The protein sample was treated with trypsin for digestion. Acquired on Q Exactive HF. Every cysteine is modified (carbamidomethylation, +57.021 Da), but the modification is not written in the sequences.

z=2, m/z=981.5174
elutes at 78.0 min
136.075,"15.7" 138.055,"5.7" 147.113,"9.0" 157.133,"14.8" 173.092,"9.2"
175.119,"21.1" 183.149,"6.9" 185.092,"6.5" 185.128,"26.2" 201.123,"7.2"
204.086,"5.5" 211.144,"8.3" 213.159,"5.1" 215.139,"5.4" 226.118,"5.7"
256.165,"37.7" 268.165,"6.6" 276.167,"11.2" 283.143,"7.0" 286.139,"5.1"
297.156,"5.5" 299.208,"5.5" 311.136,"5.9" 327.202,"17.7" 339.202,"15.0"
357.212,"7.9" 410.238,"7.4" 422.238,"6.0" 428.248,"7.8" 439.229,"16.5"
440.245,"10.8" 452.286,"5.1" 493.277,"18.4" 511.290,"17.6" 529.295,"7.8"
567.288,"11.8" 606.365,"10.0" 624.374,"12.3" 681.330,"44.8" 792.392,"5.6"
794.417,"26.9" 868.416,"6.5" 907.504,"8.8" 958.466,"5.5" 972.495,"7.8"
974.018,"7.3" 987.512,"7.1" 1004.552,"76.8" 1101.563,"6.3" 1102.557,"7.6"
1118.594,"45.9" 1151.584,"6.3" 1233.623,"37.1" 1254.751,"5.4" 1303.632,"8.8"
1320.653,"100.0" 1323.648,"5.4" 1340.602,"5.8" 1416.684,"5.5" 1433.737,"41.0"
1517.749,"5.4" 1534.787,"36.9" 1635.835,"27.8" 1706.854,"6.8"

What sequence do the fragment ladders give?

Precursor at m/z 981.5174 and 2+, hence neutral mass 1961.020 Da.

The y series goes from the C-terminus, and its starting value is water plus a proton (19.018):
y1 175.119: +156.101 = R
y2 276.167: +101.048 = T
y3 439.229: +163.062 = Y
y4 567.288: +128.059 = Q
y5 681.330: +114.042 = N
y6 794.417: +113.087 = L/I
y7 907.504: +113.087 = L/I
y8 1004.552: +97.048 = P
y9 1118.594: +114.042 = N
y10 1233.623: +115.029 = D
y11 1320.653: +87.030 = S
y12 1433.737: +113.084 = L/I
y13 1534.787: +101.050 = T
y14 1635.835: +101.048 = T
y15 1706.854: +71.019 = A
Final y -> MH+: 255.17 = maybe R + V; order not shown

b ions, from the N-terminus, starting at a proton (1.007):
b2 185.128: +184.121 = maybe A + L/I; order not shown
b3 256.165: +71.037 = A
b4 327.202: +71.037 = A
b5 428.248: +101.046 = T
b6 529.295: +101.047 = T

These steps get as far as (184.121 Da)AATTLSDNPLLNQYTR, leaving the gaps open. Any L could be I.

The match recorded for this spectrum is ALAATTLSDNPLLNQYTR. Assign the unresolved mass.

AL accounts for the 184.121 gap (calc. 184.121).
Peptide mass: 1961.022 Da (calculated).

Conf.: 99%
What each peak is: imm(Y) at 136.075, a2 at 157.133, internal-AT at 173.092, y1 at 175.119, internal-PL-CO at 183.149, b2 at 185.128, internal-LS at 201.123, internal-PL at 211.144, internal-TL at 215.139, b3 at 256.165, y2 at 276.167, a4 at 299.208, b4 at 327.202, internal-LAAT at 357.212, b5-H2O at 410.238, b5 at 428.248, y3 at 439.229, b6-H2O at 511.290, b6 at 529.295, y4 at 567.288, b7-H2O at 624.374, y5 at 681.330, y6 at 794.417, y7 at 907.504, y8 at 1004.552, y9-NH3 at 1101.563, y9-NH3 isotope at 1102.557, y9 at 1118.594, b12-NH3 at 1151.584, y10 at 1233.623, y11-NH3 at 1303.632, y11 at 1320.653, y12 at 1433.737, y13-NH3 at 1517.749, y13 at 1534.787, y14 at 1635.835, y15 at 1706.854